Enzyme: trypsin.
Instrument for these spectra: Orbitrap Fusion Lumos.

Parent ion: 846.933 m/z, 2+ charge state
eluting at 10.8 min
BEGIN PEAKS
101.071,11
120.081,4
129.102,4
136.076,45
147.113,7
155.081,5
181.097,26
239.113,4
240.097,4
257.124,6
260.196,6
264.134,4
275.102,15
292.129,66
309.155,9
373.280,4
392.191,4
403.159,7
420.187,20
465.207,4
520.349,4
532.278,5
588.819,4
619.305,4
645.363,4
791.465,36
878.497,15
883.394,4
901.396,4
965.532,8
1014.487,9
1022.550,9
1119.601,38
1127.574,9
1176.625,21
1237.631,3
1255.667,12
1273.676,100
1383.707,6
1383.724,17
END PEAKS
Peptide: YQQPGPGSSPSSFLLK
Confidence in the match: 0.99
PTMs: none; Formula: C77H117N19O24; Monoisotopic mass: 1691.8519 Da; Backbone bonds with an ion: 12 of 15; Precursor neutral mass: 1691.851 Da; Residues whose order the peaks leave open: Y1-Q2, P10-S12
Assigned peaks: 101.071 = imm. Q, 120.081 = imm. F, 129.102 = y1-H2O, 136.076 = imm. Y, 147.113 = y1, 155.081 = internal-PG, 257.124 = internal-QQ, 260.196 = y2, 264.134 = a2, 275.102 = b2-NH3, 292.129 = b2, 309.155 = internal-PGPG, 373.280 = y3, 392.191 = a3, 403.159 = b3-NH3, 420.187 = b3, 520.349 = y4, 532.278 = internal-PSSFL, 588.819 = y12++, 645.363 = internal-PSSFLL, 791.465 = y7, 878.497 = y8, 965.532 = y9, 1022.550 = y10, 1119.601 = y11, 1176.625 = y12, 1255.667 = y13-H2O, 1273.676 = y13, 1383.724 = y14-H2O